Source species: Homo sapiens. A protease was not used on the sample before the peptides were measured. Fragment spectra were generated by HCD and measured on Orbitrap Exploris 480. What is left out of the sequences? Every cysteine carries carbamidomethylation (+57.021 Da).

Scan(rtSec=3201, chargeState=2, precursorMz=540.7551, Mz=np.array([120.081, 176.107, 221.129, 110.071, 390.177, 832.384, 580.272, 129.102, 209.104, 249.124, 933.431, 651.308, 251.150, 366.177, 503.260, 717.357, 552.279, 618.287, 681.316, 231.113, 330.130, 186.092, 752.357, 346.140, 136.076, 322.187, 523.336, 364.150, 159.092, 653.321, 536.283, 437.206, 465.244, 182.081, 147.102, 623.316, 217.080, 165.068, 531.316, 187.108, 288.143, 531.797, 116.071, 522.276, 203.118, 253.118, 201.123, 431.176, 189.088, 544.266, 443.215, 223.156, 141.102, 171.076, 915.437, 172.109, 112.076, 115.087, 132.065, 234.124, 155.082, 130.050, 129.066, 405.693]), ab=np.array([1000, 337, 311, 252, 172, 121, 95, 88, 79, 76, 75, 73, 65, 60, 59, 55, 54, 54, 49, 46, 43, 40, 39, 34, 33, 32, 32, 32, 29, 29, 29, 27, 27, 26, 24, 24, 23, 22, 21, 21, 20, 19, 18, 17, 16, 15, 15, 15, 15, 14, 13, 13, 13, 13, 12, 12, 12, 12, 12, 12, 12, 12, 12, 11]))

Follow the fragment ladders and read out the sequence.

The precursor ion at m/z 540.7551 carries charge 2+, so its neutral mass is 1079.496 Da.

The y series goes from the C-terminus, and its starting value is water plus a proton (19.018):
y1 182.081: +163.063 = Y
y2 253.118: +71.037 = A
y3 390.177: +137.059 = H
y4 503.260: +113.083 = L/I
y5 618.287: +115.027 = D
y6 717.357: +99.070 = V
y7 832.384: +115.027 = D
y8 933.431: +101.047 = T
Last y ion to whole peptide (MH+): 147.07 = F

Series: b; read from: N-terminus; start: a proton (1.007):
b2 249.124: +248.117 = perhaps F + T (order unknown)
b3 364.150: +115.026 = D

Matched peptide: FTDVDLHAY. Calculated mass: 1079.492 Da. Note that the steps do not separate L from I.

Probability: 99%
Marked peaks:
120.081 immonium F
221.129 a2+
110.071 immonium H
390.177 y3+
832.384 y7+
209.104 internal HA
249.124 b2+
933.431 y8+
251.150 internal LH
366.177 internal DLH
503.260 y4+
717.357 y6+
618.287 y5+
231.113 b2-H2O+
330.130 internal DVD
346.140 b3-H2O+
136.076 immonium Y
322.187 internal LHA
364.150 b3+
465.244 internal VDLH
182.081 y1+
217.080 internal TD
253.118 y2+
431.176 internal TDVD
189.088 internal TD-CO
443.215 internal DVDL
223.156 internal LH-CO
405.693 b7-H2O++